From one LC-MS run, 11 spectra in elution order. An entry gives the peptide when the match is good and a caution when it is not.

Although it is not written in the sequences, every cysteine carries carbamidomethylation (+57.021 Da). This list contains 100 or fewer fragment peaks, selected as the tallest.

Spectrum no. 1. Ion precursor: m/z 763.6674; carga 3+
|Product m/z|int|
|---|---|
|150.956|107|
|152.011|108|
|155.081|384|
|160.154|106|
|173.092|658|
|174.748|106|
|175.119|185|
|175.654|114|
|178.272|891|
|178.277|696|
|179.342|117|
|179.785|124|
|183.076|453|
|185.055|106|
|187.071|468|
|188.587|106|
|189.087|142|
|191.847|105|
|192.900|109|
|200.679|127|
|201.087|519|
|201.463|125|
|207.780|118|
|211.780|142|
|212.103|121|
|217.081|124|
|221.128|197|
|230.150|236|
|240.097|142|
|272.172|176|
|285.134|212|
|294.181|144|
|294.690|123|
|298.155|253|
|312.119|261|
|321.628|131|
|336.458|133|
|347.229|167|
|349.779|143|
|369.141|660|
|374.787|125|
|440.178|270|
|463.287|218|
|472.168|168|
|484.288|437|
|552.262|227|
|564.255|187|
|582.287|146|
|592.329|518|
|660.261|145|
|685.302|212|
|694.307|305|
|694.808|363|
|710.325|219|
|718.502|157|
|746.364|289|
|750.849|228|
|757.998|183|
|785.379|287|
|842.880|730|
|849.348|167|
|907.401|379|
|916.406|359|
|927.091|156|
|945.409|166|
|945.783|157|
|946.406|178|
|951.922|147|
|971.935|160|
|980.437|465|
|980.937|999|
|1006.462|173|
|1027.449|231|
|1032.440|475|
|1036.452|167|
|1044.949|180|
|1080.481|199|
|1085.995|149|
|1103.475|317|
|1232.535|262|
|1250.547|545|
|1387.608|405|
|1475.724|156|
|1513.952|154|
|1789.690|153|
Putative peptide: EAEGAEW(ox)LHFASCGEDHTVK
P(correct): 75%
Measured neutral mass: 2287.980 Da
Matched peaks:
y17++ M+1 980.937
y14-H2O++ 842.880
b4-H2O+ 369.141
a2+ 173.092
y11+ 1250.547
b2+ 201.087
y9+ 1032.440
int(EG) 187.071
y17++ 980.437
b2-H2O+ 183.076
y4+ 484.288
y12+ 1387.608
y15-H2O++ 907.401
y12++ M+1 694.808
y15++ 916.406
y10+ 1103.475
y12++ 694.307
y7+ 785.379
b5-H2O+ 440.178
y11-H2O+ 1232.535
b3-H2O+ 312.119
y13++ 750.849
int(HF) 285.134
y12-H2O++ 685.302
y19++ 1080.481
precursor-NH3+++ 757.998
y18++ 1044.949
y8+ M+1 946.406
y3+ 347.229
y18-NH3++ 1036.452
y8+ 945.409
y16++ 951.922
y5-NH3+ 582.287

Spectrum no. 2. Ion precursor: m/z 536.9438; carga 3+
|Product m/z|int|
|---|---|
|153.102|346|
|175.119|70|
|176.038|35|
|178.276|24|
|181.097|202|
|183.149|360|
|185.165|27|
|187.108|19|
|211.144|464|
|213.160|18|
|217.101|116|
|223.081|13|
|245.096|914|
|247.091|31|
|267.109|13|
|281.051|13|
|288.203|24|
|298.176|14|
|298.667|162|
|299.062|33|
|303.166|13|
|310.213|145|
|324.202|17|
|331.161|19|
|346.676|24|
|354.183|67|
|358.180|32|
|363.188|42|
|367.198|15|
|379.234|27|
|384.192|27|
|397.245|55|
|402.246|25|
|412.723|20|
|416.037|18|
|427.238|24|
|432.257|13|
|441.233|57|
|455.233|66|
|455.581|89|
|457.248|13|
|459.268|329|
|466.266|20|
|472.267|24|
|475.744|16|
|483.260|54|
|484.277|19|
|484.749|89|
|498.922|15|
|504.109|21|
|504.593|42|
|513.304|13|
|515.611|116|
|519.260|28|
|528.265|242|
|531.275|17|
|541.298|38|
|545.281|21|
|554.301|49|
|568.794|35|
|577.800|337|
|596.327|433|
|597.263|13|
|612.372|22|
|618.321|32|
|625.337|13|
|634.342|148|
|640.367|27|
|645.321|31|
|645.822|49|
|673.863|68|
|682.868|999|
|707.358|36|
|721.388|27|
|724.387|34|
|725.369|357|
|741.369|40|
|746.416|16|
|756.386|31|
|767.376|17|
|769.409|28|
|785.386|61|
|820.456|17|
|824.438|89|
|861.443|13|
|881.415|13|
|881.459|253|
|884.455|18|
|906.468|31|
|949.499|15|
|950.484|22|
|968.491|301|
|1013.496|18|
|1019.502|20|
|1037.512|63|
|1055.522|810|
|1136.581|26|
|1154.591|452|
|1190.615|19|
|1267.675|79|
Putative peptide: PM(ox)PLVSSGVEHGNLR
P(correct): 98%
Formula: C68H113N21O22S; Calculated monoisotopic mass: 1607.8090 Da; Measured neutral mass: 1607.810 Da
Matched peaks:
y13++ 682.868
b2+ 245.096
y10+ 1055.522
int(PL) 211.144
y11+ 1154.591
y5+ 596.327
int(PL-CO) 183.149
y6+ 725.369
y11++ 577.800
y4+ 459.268
y9+ 968.491
y8+ 881.459
y10++ 528.265
b2-CH4SO+ 181.097
y5++ 298.667
y12++ 634.342
int(PLV) 310.213
precursor-CH4SO+++ 515.611
a2+ 217.101
y7+ 824.438
y9++ 484.749
y13+++ 455.581
y12+ 1267.675
y1+ 175.119
y13-H2O++ 673.863
y6-H2O++ 354.183
b4+ 455.233
y10-H2O+ 1037.512
b8+ 785.386
y8++ 441.233
int(PLVS) 397.245
b5+ 554.301
y14+++ 504.593
y6++ 363.188
int(PLVSSG) 541.298
y6-H2O+ 707.358
y11-H2O++ 568.794
y14-CH4SO++ 724.387
int(M(ox)PL) 358.180
y14++ 756.386
y10-H2O++ 519.260
int(LV-CO) 185.165
b8-CH4SO+ 721.388
y11-H2O+ 1136.581
y3+ 402.246
a4+ 427.238
y2+ 288.203
y9-H2O+ 950.484
y7++ 412.723
int(VSSG) 331.161
int(VS) 187.108
int(PLVSS) 484.277
b10+ 1013.496
b9+ 884.455
int(LV) 213.160
b9-CH4SO+ 820.456
b8-H2O+ 767.376
y9-H2O++ 475.744
b10-CH4SO+ 949.499
int(M(ox)PLV) 457.248
y12-H2O++ 625.337
int(EH) 267.109

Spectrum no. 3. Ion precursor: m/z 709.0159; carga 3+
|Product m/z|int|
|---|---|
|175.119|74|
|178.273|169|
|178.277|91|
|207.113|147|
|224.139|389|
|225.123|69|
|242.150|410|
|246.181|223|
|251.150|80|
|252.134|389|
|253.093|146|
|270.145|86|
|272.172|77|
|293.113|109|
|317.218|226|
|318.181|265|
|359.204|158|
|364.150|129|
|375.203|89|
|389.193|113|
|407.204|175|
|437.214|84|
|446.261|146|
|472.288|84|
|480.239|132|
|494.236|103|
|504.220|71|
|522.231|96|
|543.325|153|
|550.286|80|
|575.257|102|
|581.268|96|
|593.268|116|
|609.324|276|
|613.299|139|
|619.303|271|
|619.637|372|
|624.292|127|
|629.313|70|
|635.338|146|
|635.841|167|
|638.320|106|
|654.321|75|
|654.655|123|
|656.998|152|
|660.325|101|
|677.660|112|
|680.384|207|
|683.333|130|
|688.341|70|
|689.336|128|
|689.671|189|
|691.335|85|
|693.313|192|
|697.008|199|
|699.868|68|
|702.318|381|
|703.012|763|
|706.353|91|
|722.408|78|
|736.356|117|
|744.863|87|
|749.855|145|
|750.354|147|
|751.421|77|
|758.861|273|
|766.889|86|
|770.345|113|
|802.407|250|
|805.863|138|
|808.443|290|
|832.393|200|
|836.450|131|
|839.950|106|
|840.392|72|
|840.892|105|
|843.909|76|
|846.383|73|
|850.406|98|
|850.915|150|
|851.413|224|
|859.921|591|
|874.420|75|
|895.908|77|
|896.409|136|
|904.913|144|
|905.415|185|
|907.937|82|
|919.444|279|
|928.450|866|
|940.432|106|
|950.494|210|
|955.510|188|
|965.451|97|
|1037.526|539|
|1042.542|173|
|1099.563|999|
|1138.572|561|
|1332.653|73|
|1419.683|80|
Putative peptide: (ac)-NLHDALSGHTSNNIYEAVK
P(correct): 75%
Measured neutral mass: 2124.026 Da
Matched peaks:
y17++ 928.450
precursor-H2O+++ 703.012
y16++ 859.921
y10+ 1138.572
y9+ 1037.526
a2+ 242.150
b2-H2O+ 252.134
b13++ 702.318
y17+++ M+1 619.637
y17-H2O++ 919.444
y5+ 609.324
b14++ 758.861
y17+++ 619.303
y15++ 802.407
y3+ 317.218
y16-NH3++ 851.413
y2+ 246.181
y8+ 950.494
b8-H2O+ 832.393
b13-H2O++ 693.313
b16++ M+1 905.415
b3+ 407.204
y18+++ 656.998
y16-H2O++ 850.915
b14-NH3++ 750.354
int(HD) 253.093
y4+ 446.261
b14-H2O++ 749.855
b16++ 904.913
b16-NH3++ 896.409
y7+ 836.450
int(YEA) 364.150
b5+ 593.268
b3-H2O+ 389.193
int(YE) 293.113
y11++ 638.320
b17++ 940.432
b15++ M+1 840.892
b9++ 494.236
b5-H2O+ 575.257
b8+ 850.406
b4+ 522.231
b6+ 706.353
y14++ 766.889
b2+ 270.145
int(LHDA) 437.214
y13+ 1419.683
int(LH) 251.150
y6+ 722.408
b16-H2O++ 895.908
y12+ 1332.653
b15++ 840.392
b4-H2O+ 504.220
b6-H2O+ 688.341
y11-H2O++ 629.313

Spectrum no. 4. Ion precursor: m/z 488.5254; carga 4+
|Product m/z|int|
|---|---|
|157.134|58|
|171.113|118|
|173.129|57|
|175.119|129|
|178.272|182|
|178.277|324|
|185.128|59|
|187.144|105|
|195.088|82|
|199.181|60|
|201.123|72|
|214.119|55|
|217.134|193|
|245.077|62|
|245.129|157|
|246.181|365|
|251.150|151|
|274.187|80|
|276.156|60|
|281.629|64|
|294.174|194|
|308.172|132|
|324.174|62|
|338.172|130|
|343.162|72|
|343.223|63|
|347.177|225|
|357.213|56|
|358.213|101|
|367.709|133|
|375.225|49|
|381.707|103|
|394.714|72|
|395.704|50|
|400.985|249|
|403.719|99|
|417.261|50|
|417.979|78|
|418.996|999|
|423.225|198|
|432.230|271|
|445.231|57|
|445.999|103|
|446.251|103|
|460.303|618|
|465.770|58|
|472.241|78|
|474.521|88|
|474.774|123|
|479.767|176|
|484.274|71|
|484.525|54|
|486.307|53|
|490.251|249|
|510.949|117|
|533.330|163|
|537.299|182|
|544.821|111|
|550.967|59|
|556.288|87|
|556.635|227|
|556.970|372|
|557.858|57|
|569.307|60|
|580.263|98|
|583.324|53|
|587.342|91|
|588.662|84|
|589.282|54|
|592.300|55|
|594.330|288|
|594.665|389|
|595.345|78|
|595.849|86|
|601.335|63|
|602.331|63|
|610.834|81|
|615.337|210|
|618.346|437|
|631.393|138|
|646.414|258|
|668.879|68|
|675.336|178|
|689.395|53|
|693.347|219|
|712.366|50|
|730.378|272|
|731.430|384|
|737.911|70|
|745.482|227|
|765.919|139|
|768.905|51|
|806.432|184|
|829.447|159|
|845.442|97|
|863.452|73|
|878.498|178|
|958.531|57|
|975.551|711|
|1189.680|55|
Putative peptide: GLLHGHFTLPFLKDEVK
P(correct): 99%
Formula: C93H143N23O23; Calculated monoisotopic mass: 1950.0727 Da; Measured neutral mass: 1950.072 Da
Matched peaks:
y8+ 975.551
y5+ 618.346
y15+++ M+1 594.665
y6+ 731.430
y14+++ M+1 556.970
y2+ 246.181
y15+++ 594.330
int(PFLKDE) 730.378
b8++ 432.230
y4+ 490.251
y14+++ 556.635
b6+ 615.337
b8-H2O++ 423.225
b10++ 537.299
y7+ 878.498
b9-H2O++ 479.767
y13++ 765.919
b6++ 308.172
b2+ 171.113
y13+++ 510.949
y9++ 544.821
y11+++ 446.251
b7++ 381.707
y15++++ 445.999
int(LPF) 358.213
b8-H2O+ 845.442
a6+ 587.342
y10++ M+1 595.849
b11++ 610.834
y4-H2O+ 472.241
y10++ 595.345
b8+ 863.452
precursor-NH3++++ 484.274
y11++ 668.879
int(PFLKD) 601.335
b16+++ 602.331
b15+++ 569.307
b9-H2O+ 958.531
int(LHGH) 445.231
y3-H2O+ 357.213
y10+ 1189.680
precursor-NH3++++ M+1 484.525
int(PFLK) 486.307
y3+ 375.225

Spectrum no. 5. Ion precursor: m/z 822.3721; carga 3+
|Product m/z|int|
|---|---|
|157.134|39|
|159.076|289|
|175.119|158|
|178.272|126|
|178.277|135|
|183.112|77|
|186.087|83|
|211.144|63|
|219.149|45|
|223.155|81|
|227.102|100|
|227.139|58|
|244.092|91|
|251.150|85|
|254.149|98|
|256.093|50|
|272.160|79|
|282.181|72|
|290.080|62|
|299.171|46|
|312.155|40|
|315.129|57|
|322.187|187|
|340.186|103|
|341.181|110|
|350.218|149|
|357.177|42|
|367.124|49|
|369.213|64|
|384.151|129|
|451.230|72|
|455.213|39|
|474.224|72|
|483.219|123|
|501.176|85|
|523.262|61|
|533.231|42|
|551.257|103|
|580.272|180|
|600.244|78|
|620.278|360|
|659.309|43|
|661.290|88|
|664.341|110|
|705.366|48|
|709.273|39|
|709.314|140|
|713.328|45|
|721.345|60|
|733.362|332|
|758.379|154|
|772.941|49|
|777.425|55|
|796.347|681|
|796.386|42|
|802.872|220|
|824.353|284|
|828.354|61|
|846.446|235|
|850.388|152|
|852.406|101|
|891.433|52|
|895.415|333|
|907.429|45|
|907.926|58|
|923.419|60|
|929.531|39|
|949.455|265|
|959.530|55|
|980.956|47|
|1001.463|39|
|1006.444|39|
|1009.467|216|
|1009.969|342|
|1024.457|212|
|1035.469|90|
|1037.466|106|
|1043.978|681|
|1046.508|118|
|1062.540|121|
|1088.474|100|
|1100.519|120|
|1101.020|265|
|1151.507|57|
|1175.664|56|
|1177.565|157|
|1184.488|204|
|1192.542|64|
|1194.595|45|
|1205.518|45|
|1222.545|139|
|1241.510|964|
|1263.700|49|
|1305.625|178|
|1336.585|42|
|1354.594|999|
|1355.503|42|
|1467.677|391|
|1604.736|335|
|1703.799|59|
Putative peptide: not identified
Measured neutral mass: 2464.094 Da

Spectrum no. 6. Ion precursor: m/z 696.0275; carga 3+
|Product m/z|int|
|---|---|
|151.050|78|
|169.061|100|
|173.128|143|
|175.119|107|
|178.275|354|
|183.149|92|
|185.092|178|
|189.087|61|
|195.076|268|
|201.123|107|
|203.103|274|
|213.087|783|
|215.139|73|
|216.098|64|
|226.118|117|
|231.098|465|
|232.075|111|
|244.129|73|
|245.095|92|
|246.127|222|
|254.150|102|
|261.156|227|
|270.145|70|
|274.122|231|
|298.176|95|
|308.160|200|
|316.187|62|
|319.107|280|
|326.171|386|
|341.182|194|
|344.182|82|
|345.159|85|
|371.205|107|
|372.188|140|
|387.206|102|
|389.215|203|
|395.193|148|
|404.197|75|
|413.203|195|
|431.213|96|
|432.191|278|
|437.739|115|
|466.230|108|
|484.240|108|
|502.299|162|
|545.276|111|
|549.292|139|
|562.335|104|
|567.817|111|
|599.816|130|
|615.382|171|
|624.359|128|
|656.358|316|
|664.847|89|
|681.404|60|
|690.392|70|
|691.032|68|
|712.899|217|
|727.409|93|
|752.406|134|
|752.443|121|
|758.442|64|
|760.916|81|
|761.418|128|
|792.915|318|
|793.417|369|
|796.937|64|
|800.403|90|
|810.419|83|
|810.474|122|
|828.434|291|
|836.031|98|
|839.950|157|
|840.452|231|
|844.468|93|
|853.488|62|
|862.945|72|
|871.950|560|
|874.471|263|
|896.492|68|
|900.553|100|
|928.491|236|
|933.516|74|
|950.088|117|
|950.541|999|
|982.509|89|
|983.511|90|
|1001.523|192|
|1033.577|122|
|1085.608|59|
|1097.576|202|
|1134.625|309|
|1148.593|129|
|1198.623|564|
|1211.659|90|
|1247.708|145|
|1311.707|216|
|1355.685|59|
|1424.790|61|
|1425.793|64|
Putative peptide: (ac)-TSLSACIITM(ox)PTHLIQNK
P(correct): 85%
Formula: C89H152N24O29S2; Calculated monoisotopic mass: 2085.0598 Da; Measured neutral mass: 2085.061 Da
Matched peaks:
y8+ 950.541
b2-H2O+ 213.087
y10+ 1198.623
y15++ 871.950
b2+ 231.098
b3-H2O+ 326.171
y13++ M+1 793.417
y13++ 792.915
y11++ 656.358
y10-CH4SO+ 1134.625
y14++ 828.434
int(SAC) 319.107
int(LSAC) 432.191
a2+ 203.103
y16++ 928.491
y15-CH4SO++ M+1 840.452
int(CI) 274.122
y2+ 261.156
int(CI-CO) 246.127
y12++ 712.899
y11+ 1311.707
y3+ 389.215
y9+ 1097.576
b4-H2O+ 413.203
y5+ 615.382
y4+ 502.299
y15-CH4SO++ 839.950
y11-CH4SO+ 1247.708
int(SL-CO) 173.128
y3-NH3+ 372.188
y9++ 549.292
y10++ 599.816
y11-CH4SO++ 624.359
y13-CH4SO++ M+1 761.418
y9-CH4SO+ 1033.577
y6+ 752.443
y10-CH4SO++ 567.817
int(AC) 232.075
b5-H2O+ 484.240
y3-H2O+ 371.205
int(SL) 201.123
int(PTHLI) 562.335
int(CII) 387.206
b4+ 431.213
int(M(ox)P) 245.095
int(ACI) 345.159
b3+ 344.182
y13-CH4SO++ 760.916
y8-NH3+ 933.516
int(IT) 215.139
y2-NH3+ 244.129
y15-H2O++ 862.945
int(PTHLIQ) 690.392
y16-CH4SO++ 896.492
y12+ M+1 1425.793
y7+ 853.488
a3+ 316.187
y12+ 1424.790

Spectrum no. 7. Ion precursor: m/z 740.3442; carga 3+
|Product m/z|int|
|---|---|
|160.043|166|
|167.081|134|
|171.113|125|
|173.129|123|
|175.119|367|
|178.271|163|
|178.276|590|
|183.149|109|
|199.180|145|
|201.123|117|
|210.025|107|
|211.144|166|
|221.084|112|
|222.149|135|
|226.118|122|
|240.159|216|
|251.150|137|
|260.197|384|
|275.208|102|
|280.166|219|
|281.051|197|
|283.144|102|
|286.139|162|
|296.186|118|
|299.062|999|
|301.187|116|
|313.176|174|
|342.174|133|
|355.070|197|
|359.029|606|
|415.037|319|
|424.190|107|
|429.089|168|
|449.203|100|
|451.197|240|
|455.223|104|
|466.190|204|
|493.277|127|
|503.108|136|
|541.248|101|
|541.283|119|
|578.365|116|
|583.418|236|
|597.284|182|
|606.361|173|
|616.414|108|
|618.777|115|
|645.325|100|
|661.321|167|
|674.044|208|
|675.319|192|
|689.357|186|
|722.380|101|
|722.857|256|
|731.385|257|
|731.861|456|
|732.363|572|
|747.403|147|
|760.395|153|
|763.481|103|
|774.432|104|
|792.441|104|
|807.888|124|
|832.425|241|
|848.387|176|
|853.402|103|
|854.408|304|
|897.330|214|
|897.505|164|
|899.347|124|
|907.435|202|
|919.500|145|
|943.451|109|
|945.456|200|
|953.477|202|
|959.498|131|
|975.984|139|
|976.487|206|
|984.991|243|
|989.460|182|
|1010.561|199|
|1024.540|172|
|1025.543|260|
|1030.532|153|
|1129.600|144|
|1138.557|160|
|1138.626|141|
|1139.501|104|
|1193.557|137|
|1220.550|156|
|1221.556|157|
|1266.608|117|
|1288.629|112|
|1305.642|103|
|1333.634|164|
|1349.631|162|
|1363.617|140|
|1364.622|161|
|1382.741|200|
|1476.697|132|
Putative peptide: EAQ(deam)GAQASPPPGSSGPGNALHCK
P(correct): 25%
Other contenders: EAQGAQASPPPGSSGPGN(deam)ALHCK 5%; EAQGAQ(deam)ASPPPGSSGPGNALHCK 5%; DNLSESEHYSKDYDYLLK 5%
Measured neutral mass: 2218.011 Da
Matched peaks (first sequence):
y9+ 953.477
y20++ 945.456

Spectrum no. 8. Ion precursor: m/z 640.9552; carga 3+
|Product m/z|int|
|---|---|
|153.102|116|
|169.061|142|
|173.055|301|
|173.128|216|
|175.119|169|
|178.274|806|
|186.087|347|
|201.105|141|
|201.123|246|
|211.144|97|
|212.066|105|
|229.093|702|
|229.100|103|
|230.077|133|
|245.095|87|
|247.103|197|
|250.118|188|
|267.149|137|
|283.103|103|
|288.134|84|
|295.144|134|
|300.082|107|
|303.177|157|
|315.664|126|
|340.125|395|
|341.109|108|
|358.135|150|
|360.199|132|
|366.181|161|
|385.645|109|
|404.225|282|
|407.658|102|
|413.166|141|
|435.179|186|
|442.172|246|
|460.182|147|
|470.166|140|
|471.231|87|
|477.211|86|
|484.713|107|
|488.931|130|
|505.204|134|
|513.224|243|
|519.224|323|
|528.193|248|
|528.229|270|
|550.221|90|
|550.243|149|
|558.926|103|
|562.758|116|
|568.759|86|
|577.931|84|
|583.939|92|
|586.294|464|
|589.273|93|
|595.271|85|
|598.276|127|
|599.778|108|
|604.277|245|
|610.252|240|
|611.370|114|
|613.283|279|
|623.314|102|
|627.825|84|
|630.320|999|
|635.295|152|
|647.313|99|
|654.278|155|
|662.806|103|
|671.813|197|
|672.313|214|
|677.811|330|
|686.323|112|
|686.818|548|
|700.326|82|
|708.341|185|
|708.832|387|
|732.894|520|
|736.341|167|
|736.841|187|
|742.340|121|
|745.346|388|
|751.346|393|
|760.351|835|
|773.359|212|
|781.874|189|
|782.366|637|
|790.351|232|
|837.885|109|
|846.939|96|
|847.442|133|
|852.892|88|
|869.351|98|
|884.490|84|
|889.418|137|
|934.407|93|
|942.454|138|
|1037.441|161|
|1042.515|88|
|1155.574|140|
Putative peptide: unidentified
Measured neutral mass: 1919.844 Da

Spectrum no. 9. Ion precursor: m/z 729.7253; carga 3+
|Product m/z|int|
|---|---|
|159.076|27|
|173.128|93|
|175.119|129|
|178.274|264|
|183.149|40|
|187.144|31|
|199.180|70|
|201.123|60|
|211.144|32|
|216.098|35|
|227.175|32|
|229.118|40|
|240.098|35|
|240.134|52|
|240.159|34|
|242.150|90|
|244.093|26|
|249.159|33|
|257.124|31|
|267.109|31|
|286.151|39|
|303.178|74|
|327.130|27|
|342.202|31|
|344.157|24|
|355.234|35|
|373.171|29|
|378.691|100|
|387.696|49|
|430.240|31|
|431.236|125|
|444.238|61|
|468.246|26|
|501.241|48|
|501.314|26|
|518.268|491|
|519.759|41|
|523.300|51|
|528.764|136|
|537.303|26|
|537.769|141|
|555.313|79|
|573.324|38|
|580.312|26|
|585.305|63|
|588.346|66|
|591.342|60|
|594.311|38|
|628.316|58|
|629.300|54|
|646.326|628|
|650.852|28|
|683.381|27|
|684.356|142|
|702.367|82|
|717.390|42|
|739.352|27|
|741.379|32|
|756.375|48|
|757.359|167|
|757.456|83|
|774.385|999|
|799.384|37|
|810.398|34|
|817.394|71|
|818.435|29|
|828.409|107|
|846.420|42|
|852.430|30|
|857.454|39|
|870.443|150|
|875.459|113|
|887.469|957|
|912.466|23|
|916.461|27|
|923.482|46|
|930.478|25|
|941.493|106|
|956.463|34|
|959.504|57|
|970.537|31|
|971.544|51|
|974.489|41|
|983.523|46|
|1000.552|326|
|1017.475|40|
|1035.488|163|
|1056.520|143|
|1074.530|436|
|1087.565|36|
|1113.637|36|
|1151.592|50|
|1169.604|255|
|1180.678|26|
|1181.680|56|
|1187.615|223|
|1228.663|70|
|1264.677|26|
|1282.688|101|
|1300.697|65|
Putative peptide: M(ox)IKEQIEWLIEHK(ac)YIR
P(correct): 40%
Measured neutral mass: 2186.154 Da
Matched peaks:
y6+ 887.469
b5+ 646.326
b4+ 518.268
b8+ 1074.530
y7+ 1000.552
b9-H2O+ 1169.604
b9+ 1187.615
b7-H2O+ 870.443
b8-H2O+ 1056.520
b8++ 537.769
b8-H2O++ 528.764
y1+ 175.119
b14-H2O++ 941.493
b10-H2O+ 1282.688
int(QI) 242.150
int(LI-CO) 199.180
b10+ 1300.697
b9-H2O++ 585.305
y6++ 444.238
b5-H2O+ 628.316
b5-NH3+ 629.300
b4-NH3+ 501.241
y7-NH3+ 983.523
b9++ 594.311
y8+ 1113.637
int(LI) 227.175
int(EH) 267.109
b10++ 650.852

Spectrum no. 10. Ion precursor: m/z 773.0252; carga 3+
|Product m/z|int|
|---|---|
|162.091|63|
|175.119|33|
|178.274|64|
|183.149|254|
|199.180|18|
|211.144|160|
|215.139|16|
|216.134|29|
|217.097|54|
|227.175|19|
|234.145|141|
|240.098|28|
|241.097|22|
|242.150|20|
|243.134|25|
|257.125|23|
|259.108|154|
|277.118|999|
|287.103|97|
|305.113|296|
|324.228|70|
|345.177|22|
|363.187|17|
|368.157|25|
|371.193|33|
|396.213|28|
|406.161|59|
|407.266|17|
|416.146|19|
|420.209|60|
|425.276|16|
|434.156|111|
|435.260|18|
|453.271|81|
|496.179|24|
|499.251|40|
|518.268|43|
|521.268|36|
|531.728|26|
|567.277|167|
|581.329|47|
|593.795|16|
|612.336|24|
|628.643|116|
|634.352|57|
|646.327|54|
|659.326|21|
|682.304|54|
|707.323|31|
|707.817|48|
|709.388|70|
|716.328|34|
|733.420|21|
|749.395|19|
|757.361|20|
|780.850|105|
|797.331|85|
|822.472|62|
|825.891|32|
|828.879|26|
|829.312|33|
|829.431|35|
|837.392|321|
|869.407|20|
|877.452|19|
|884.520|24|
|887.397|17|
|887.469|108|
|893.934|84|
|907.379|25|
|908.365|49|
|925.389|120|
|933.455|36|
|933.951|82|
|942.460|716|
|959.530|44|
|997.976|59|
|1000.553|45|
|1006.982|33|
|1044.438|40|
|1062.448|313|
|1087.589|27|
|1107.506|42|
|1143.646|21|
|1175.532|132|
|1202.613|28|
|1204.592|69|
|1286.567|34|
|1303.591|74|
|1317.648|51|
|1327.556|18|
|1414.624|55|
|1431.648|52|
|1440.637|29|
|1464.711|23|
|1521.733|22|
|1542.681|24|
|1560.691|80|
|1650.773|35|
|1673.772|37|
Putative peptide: (ac)-DFEPILEQQIHQDDFGESK
P(correct): 65%
Measured neutral mass: 2316.054 Da
Matched peaks:
a2+ 277.118
y16++ 942.460
y14++ 837.392
y9+ 1062.448
b2+ 305.113
int(PI-CO) 183.149
y5+ 567.277
int(PI) 211.144
y2+ 234.145
y10+ 1175.532
y8+ 925.389
y16+++ 628.643
b3+ 434.156
y13++ 780.850
b2-H2O+ 287.103
y7+ 797.331
y15++ 893.934
y16-NH3++ 933.951
int(EPIL) 453.271
y13+ 1560.691
y11+ 1303.591
int(PIL) 324.228
int(PILEQQ) 709.388
y4+ 420.209
y17-H2O++ 997.976
a3+ 406.161
y12-NH3+ 1414.624
y6+ 682.304
y12+ 1431.648
y8-NH3+ 908.365
y12-NH3++ 707.817
int(PILEQ) 581.329
int(LEQQ) 499.251
y9-H2O+ 1044.438
y14+ 1673.772
y16-H2O++ 933.455
y12++ 716.328
y11-NH3+ 1286.567
int(LEQ) 371.193
y17++ 1006.982
y12-H2O++ 707.323
y2-H2O+ 216.134
y14-NH3++ 828.879
y9++ 531.728
int(LE) 243.134
y8-H2O+ 907.379
int(HQDD) 496.179
y13-H2O+ 1542.681
int(QQ) 257.125
y3-H2O+ 345.177
int(QI) 242.150
int(IL) 227.175
b3-H2O+ 416.146
int(IL-CO) 199.180
y3+ 363.187
int(LE-CO) 215.139

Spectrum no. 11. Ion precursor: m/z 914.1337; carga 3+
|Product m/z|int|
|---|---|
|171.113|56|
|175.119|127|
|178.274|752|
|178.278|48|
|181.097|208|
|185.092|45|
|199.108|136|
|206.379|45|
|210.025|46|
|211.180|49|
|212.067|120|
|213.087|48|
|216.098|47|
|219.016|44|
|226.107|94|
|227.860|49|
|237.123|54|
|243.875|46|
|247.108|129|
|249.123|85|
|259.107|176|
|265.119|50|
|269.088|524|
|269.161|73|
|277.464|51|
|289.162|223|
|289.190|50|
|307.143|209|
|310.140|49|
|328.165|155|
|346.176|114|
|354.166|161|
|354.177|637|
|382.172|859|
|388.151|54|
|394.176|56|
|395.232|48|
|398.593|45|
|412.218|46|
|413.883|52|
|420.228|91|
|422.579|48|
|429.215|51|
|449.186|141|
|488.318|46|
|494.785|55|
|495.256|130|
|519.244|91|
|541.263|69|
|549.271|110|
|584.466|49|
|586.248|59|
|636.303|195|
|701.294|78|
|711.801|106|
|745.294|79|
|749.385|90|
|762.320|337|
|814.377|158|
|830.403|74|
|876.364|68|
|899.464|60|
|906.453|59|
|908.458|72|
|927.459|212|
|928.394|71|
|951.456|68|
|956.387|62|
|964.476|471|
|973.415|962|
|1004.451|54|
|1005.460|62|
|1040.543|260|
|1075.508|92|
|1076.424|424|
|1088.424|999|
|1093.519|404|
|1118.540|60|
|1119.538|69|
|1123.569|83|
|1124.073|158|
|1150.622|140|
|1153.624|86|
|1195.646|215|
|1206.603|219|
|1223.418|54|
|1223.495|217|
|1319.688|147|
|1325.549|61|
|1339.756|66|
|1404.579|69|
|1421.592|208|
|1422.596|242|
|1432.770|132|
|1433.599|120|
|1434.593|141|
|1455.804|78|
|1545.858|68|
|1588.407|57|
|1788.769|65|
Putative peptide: N(-nh3)NGILPLSNECLLLIEGGTLSEICK
P(correct): 35%
Other contenders: NN(-nh3)GILPLSNECLLLIEGGTLSEICK 35%
The fragments leave the site open.
Measured neutral mass: 2739.379 Da
Matched peaks (first sequence):
b4+ 382.172
a4+ 354.177
b3+ 269.088
y9+ 964.476
y10+ 1093.519
y11+ 1206.603
y2+ 307.143
y5+ 636.303
y20++ M+1 1124.073
y12+ 1319.688
y13+ 1432.770
b5+ 495.256
b2+ 212.067
y4+ 549.271
y10-H2O+ 1075.508
y3+ 420.228
y6+ 749.385
y20++ 1123.569
int(PLSNEC) 701.294
precursor-NH3+++ 908.458
int(PLSNE) 541.263
y14+ 1545.858
y5-NH3++ 310.140
int(GGT) 216.098
int(PLSN) 412.218

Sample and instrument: Proteolysis: trypsin. Spectrometer: Orbitrap Fusion Lumos.